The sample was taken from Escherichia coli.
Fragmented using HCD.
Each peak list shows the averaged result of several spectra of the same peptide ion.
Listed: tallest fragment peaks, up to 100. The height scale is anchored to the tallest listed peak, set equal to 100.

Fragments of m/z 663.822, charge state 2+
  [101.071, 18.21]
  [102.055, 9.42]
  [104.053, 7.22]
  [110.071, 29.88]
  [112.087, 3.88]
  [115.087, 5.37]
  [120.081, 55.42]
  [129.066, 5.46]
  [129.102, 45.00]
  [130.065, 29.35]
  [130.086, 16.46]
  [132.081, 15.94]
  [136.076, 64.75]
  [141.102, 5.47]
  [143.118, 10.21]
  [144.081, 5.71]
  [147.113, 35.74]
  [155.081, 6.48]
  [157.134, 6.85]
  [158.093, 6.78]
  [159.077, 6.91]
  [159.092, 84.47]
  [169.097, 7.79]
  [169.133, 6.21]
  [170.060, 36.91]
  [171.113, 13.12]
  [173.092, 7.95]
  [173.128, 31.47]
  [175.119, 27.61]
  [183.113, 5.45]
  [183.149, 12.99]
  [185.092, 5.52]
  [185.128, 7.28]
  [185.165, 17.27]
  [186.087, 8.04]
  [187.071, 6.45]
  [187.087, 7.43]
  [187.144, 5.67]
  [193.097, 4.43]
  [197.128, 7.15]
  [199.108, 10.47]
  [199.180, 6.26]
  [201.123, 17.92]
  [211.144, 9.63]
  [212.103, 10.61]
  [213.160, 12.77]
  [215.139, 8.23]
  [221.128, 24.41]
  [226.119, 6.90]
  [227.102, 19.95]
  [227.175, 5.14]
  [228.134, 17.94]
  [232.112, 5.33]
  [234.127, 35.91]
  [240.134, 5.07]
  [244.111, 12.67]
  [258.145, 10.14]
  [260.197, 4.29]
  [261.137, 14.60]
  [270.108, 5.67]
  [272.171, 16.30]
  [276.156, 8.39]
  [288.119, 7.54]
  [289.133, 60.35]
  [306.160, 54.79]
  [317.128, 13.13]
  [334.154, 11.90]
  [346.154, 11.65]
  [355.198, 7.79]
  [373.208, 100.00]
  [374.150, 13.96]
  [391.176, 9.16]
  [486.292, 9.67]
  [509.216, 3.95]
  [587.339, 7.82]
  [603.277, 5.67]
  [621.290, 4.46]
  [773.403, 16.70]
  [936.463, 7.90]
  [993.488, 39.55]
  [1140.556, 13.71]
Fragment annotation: 147.113 -> y1 +K | 276.156 -> y2 +E | 373.208 -> y3 +P | 486.292 -> y4 +L | 587.339 -> y5 +T | 773.403 -> y7 +GE | 936.463 -> y8 +Y | 993.488 -> y9 +G | 1140.556 -> y10 +F | 334.154 -> b2 +WF | 391.176 -> b3 +G | 129.102 -> y1-H2O | 130.086 -> y1-NH3 | 258.145 -> y2-H2O | 355.198 -> y3-H2O | 306.160 -> a2 | 159.077 -> internal GE-CO | 183.149 -> internal LP-CO | 187.071 -> internal GE | 187.144 -> internal TL-CO | 197.128 -> internal TL-H2O | 199.108 -> internal PE-CO | 211.144 -> internal LP | 215.139 -> internal TL | 227.102 -> internal PE | 270.108 -> internal GET-H2O | 288.119 -> internal GET | 102.055 -> immonium E | 120.081 -> immonium F | 136.076 -> immonium Y | 159.092 -> immonium W
Putative peptide: WFGYGETLPEK - 99%
Mods: none
Chemical formula: C64H87N13O18
Backbone bonds with an ion: 9 of 10
From protein: Na(+)/H(+) antiporter NhaB (nhaB, P0AFA7)